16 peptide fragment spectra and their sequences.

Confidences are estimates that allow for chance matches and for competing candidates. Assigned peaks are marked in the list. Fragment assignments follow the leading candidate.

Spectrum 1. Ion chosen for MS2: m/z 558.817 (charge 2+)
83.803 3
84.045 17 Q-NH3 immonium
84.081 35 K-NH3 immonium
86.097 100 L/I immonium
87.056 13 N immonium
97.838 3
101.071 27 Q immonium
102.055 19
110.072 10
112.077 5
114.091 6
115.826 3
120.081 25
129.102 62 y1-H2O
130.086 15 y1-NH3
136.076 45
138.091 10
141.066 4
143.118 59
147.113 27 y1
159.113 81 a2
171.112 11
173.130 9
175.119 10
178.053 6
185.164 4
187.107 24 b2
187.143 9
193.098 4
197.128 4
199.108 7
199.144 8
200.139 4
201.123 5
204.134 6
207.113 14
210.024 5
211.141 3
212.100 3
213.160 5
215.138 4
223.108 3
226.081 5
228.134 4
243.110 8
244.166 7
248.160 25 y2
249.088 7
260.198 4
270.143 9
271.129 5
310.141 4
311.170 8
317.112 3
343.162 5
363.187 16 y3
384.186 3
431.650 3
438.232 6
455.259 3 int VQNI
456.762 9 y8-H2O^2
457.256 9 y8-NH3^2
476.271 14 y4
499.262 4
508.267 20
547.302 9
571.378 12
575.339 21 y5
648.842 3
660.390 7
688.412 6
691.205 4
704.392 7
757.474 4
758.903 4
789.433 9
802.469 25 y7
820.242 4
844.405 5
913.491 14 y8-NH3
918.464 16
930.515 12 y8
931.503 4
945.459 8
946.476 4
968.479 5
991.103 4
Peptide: SVQNIVIDTK - 0.99

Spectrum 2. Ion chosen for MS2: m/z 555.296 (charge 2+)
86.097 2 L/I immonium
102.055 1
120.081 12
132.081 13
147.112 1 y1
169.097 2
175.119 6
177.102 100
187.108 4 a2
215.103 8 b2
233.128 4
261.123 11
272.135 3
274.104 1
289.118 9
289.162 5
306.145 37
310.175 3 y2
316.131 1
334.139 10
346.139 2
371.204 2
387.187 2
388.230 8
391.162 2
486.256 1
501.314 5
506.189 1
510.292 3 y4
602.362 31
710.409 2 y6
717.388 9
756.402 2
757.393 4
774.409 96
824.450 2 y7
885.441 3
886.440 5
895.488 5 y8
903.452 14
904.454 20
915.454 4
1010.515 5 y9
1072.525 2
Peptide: VDANSITVYK - 0.90

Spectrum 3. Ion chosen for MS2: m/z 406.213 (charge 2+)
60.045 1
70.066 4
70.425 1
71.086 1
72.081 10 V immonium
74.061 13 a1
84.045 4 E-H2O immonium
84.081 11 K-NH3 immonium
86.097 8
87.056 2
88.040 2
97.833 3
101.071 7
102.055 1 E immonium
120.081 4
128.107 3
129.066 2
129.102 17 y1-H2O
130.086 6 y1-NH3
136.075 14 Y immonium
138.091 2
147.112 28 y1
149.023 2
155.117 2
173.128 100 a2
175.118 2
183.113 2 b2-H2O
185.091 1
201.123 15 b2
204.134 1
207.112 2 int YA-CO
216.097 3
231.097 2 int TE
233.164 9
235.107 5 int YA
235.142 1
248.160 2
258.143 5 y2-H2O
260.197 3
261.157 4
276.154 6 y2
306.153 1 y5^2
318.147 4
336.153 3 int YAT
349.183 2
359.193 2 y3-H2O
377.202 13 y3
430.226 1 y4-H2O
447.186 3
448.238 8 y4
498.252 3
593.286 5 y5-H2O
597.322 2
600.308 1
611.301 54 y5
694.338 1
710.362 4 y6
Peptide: TVYATEK - 0.99

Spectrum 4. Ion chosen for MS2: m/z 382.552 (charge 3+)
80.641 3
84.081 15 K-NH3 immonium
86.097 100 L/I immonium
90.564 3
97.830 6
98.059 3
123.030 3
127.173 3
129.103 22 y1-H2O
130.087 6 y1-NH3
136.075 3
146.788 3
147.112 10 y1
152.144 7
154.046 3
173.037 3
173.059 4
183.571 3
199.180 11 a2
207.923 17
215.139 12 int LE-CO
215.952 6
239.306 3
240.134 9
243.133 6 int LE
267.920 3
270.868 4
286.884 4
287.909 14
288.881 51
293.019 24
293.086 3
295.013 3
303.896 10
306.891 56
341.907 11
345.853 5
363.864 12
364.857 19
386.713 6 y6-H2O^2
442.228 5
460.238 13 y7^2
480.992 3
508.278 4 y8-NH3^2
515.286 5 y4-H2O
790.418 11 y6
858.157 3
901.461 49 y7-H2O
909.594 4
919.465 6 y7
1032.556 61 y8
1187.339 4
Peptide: ILEEKEKEK - 0.90

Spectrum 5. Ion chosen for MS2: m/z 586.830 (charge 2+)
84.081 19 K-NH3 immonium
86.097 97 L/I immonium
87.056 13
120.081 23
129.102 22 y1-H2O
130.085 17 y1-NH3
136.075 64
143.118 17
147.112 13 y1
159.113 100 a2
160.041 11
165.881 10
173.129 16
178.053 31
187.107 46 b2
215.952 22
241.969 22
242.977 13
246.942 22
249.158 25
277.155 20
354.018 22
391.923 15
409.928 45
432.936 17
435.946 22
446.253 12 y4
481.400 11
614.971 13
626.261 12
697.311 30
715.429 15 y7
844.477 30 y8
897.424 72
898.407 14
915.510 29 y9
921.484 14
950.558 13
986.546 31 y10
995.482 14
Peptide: SVAAEGVIIADK - 0.99

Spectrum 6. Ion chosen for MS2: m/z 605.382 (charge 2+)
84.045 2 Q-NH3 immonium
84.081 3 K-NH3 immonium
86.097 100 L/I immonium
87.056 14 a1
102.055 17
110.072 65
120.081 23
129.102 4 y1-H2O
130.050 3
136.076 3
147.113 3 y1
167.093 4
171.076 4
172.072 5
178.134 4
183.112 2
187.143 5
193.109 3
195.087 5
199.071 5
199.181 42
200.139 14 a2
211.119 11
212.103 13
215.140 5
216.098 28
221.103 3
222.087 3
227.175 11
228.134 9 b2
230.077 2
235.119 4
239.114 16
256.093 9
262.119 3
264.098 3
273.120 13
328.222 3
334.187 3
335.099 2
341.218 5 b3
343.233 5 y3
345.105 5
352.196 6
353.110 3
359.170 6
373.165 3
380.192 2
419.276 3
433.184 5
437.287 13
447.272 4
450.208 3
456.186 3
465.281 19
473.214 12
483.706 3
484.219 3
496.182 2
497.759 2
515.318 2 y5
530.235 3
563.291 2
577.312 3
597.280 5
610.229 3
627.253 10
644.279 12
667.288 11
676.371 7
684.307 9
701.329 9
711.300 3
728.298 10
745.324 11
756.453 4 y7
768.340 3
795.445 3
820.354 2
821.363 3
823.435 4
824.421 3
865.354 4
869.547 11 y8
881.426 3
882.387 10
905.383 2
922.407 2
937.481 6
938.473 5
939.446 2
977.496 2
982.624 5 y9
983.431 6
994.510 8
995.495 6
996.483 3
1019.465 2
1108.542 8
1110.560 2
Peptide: NLIIQLTAPVK - 0.98

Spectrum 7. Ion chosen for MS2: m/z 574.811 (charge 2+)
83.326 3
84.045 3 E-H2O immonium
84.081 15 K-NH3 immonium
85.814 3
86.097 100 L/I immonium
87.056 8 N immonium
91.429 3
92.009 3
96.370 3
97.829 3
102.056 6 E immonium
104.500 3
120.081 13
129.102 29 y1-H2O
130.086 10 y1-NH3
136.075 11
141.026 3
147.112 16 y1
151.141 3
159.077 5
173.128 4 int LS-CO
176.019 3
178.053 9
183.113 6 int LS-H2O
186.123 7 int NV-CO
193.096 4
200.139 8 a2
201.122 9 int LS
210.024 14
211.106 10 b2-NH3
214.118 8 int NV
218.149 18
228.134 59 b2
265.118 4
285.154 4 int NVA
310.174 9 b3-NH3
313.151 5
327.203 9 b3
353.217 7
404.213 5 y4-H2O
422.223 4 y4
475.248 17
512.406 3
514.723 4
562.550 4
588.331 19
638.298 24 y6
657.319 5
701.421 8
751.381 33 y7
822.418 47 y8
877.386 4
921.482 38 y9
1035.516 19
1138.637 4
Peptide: INVALSESTSK - 0.99

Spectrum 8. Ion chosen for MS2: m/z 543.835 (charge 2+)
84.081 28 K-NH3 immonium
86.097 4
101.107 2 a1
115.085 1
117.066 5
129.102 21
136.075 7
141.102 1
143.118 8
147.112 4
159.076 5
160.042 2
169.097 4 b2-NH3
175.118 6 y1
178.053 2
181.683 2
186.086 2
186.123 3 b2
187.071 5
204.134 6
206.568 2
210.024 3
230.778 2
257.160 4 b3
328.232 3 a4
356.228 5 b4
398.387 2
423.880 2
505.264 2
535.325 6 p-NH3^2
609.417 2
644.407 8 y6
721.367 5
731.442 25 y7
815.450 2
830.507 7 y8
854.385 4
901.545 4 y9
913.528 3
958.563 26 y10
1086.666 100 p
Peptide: KGAVSTAVVVR - 0.99

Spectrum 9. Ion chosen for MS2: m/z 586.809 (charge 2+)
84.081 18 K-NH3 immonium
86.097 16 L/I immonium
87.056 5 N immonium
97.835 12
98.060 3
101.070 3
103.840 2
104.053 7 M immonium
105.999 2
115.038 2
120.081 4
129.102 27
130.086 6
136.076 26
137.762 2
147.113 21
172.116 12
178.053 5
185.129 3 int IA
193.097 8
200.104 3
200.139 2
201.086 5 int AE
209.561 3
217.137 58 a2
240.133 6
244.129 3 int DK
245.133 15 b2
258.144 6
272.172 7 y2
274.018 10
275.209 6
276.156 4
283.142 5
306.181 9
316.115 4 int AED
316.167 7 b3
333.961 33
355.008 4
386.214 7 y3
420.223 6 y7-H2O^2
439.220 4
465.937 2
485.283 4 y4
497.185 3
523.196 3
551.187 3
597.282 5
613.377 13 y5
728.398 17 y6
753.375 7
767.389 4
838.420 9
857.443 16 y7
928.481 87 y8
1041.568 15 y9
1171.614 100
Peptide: MIAEDKVNPR - 0.99

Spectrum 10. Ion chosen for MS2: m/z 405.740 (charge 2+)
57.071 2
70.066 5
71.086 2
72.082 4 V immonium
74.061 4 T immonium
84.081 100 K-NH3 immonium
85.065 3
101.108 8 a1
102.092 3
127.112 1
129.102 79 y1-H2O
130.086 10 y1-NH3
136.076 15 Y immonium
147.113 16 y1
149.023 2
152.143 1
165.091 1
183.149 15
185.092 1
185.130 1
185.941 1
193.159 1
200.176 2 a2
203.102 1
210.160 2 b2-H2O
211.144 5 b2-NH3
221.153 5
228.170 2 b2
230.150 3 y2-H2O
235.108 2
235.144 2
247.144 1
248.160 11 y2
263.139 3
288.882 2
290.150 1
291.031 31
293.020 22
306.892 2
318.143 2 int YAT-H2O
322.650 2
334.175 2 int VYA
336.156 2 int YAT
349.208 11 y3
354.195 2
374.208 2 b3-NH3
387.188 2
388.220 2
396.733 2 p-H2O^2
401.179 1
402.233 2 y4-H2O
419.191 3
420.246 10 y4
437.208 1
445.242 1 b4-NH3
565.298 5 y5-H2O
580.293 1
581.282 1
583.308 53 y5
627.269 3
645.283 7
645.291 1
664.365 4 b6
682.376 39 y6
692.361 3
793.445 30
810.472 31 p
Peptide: KVYATTK - 0.99

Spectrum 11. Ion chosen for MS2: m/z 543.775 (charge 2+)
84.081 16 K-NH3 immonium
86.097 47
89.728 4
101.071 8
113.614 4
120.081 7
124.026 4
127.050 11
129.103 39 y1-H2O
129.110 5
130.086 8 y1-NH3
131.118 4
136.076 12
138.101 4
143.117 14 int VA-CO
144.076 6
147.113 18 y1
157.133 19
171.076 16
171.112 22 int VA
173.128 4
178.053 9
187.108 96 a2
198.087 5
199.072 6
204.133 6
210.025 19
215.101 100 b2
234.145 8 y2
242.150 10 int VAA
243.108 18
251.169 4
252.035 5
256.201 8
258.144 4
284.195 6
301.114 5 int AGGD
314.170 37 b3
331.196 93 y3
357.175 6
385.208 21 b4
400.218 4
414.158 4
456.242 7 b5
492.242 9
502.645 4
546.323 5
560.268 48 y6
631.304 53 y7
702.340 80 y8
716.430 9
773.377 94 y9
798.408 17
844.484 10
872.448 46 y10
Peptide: DVVAAAGGDPSK - 0.99

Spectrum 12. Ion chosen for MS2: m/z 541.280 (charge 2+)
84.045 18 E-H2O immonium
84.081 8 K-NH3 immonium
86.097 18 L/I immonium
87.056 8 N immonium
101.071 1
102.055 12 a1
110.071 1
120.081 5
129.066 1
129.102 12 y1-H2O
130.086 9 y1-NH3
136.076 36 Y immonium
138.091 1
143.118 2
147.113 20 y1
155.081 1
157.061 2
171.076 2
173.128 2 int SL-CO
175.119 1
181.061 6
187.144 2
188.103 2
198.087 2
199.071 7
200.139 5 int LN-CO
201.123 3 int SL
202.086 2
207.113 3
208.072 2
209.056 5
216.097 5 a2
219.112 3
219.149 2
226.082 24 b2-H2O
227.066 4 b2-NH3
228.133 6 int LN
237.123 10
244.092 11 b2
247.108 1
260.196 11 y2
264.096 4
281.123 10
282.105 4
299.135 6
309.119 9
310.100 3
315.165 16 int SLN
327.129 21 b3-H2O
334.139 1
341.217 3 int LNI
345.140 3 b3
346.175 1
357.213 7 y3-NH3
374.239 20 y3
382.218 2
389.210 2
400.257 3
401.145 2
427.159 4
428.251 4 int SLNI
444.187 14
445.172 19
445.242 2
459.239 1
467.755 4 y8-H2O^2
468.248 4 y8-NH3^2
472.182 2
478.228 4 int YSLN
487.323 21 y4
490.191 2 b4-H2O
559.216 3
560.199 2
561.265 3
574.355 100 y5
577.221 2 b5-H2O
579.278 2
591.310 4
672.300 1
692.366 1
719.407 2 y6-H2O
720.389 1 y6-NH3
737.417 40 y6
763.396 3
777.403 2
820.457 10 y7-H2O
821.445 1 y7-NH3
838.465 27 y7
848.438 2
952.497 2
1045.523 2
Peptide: ENTYSLNIK - 0.99

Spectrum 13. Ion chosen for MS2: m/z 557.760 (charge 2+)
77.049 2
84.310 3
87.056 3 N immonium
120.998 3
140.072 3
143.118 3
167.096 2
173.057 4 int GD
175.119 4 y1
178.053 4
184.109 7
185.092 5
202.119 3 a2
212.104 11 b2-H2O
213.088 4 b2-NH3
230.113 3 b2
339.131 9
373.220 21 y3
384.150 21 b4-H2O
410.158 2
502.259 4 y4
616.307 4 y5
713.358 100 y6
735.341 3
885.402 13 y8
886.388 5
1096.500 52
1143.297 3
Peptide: QTGDPNEPTR - 0.99

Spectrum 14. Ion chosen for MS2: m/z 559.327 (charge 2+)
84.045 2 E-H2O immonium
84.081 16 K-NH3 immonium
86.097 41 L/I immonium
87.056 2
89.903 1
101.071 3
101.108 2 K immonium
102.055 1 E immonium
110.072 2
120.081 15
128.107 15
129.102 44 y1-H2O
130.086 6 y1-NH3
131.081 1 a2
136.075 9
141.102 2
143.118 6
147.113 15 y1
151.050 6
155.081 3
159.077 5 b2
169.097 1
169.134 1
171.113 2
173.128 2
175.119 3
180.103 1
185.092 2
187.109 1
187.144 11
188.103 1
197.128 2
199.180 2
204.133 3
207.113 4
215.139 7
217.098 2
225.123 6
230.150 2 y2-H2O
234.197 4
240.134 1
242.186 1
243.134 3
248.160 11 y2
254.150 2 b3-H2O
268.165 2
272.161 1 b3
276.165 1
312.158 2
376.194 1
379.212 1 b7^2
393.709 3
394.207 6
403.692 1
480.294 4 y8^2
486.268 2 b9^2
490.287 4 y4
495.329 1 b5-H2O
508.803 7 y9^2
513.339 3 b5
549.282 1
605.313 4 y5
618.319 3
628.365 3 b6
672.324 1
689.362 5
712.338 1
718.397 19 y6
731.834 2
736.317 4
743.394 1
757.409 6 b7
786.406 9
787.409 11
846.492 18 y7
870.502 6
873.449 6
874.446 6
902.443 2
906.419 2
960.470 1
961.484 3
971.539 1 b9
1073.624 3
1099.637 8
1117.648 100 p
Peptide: TGLKLDELTK - 0.99

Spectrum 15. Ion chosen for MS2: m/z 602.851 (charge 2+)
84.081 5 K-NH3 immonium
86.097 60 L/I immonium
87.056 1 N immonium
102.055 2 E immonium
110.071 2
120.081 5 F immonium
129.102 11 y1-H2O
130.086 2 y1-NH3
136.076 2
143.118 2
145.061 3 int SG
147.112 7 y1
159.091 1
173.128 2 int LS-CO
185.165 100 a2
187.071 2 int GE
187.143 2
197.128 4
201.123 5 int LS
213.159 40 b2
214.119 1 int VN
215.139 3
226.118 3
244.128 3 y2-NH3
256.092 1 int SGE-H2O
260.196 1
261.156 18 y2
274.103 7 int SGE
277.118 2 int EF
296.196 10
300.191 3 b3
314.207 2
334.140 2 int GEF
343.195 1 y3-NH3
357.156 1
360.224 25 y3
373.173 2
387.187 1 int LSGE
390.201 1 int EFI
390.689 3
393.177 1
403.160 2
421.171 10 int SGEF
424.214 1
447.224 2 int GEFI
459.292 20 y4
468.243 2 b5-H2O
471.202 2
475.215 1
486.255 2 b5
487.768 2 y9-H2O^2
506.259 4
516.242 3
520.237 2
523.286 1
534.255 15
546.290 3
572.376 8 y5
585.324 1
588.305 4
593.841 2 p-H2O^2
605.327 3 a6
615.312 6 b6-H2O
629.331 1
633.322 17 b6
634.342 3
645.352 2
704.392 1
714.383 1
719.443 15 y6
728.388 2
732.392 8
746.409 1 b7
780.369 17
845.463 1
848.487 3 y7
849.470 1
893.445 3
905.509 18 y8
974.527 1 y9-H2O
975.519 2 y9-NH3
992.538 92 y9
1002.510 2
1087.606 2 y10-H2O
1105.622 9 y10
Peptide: VLSGEFIVVNK - 0.99

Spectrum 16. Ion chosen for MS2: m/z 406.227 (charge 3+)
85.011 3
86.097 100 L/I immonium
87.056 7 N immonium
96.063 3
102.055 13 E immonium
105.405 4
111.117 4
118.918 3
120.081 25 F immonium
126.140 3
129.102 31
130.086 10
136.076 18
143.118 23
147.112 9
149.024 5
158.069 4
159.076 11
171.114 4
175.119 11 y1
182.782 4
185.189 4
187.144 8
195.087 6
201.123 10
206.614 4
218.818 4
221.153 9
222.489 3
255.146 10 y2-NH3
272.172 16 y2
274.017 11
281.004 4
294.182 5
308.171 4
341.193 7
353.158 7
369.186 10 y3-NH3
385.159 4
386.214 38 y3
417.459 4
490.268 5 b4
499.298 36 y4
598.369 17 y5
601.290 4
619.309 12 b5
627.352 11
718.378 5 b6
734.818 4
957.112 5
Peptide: KFDVEVINPR - 0.99

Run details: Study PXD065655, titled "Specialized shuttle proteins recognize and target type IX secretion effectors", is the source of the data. The sample originates from Flavobacterium johnsoniae. The study asks which PorP/SprF-like shuttle proteins recognize Type B C-terminal domains (CTDs) of type IX secretion substrates in Flavobacterium johnsoniae. Strains producing sfGFP fused to various CTDs, or periplasmic sfGFP as a control, were cross-linked and anti-GFP pull-downs were analysed by label-free quantitative proteomics, with three biological replicates each injected three times. Proteins were digested with trypsin. Mass spectrometer: Q Exactive Plus. The peak lists were processed by MaxQuant, which moves fragments of known charge to their 1+ m/z.